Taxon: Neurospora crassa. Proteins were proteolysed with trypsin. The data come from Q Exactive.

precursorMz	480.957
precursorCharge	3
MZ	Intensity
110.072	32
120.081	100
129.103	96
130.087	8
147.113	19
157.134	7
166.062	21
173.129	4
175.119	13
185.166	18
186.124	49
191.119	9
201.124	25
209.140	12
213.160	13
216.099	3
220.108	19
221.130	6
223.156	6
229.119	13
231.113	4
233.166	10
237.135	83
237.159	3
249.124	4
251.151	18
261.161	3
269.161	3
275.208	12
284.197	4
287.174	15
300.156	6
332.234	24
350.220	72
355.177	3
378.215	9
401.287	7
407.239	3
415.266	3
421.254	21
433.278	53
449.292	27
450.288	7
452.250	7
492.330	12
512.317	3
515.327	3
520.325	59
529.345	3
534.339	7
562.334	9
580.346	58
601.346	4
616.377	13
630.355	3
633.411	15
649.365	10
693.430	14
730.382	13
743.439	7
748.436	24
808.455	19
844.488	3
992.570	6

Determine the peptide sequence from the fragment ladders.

Taking the precursor at m/z 480.957 with its charge of 3+, we get a neutral mass of 1439.849 Da.

y series read C-terminus first; origin at water plus a proton (19.018):
y1 147.113: +128.095 = K
y2 275.208: +128.095 = K
y4 433.278: +158.070 = a gap consistent with A + S, or G + T
y5 580.346: +147.068 = F
y6 693.430: +113.084 = L/I
y7 808.455: +115.025 = D
y9 992.570: +184.115 = a gap consistent with A + L/I
MH+ exceeds the last y ion by 448.29, corresponding to residues left unassigned

b ladder as read from the N-terminus, with a proton (1.007) as the base:
b2 237.135: +236.128 = a gap consistent with H + V
b3 350.220: +113.085 = L/I
b4 449.292: +99.072 = V
b5 520.325: +71.033 = A
b6 633.411: +113.086 = L/I
b7 748.436: +115.025 = D

Combined: {236.128}LVALDLF{158.070}KK. These steps give only the mass of each gap. Read L as L or I.

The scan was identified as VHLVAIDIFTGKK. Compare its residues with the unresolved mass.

236.128 = VH (calculated 236.127)
158.070 = TG (calculated 158.069)
Its calculated mass is 1439.850 Da, and the precursor gives 1439.849.

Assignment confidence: 99%
Assigned peaks:
110.072: H immonium
120.081: F immonium
129.103: y1-H2O
130.087: y1-NH3
147.113: y1
185.166: internal LV-CO
186.124: internal GK
201.124: internal ID-CO
209.140: a2
213.160: internal LV
221.130: internal FT-CO
223.156: internal HL-CO
229.119: internal ID
231.113: internal FT-H2O
233.166: internal IF-CO
237.135: b2
249.124: internal FT
251.151: internal HL
261.161: internal IF
269.161: internal TGK-H2O
275.208: y2
284.197: internal LVA
287.174: internal TGK
300.156: internal AID
350.220: b3
415.266: y4-H2O
421.254: internal HLVA
433.278: y4
449.292: b4
492.330: a5
520.325: b5
562.334: y5-H2O
580.346: y5
633.411: b6
693.430: y6
748.436: b7
808.455: y7
992.570: y9